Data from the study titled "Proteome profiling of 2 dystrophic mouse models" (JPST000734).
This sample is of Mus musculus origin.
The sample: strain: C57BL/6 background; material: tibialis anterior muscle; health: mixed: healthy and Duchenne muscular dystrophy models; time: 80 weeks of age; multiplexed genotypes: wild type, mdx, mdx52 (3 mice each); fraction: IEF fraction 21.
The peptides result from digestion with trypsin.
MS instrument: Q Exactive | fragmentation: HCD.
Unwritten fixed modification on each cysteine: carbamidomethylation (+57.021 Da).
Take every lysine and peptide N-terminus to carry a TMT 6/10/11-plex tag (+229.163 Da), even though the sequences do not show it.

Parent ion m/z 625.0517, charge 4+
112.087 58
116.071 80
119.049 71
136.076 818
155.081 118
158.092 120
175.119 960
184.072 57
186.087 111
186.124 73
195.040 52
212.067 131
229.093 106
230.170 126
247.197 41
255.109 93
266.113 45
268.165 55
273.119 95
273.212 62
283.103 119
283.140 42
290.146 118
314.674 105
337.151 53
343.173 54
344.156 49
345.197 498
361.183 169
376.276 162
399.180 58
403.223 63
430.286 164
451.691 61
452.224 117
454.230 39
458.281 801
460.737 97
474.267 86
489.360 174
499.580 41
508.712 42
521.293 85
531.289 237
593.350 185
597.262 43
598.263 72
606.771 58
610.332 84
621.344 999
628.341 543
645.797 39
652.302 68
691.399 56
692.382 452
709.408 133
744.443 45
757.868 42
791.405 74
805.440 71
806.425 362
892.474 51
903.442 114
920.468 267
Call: no confident match
Precursor neutral mass: 2496.178 Da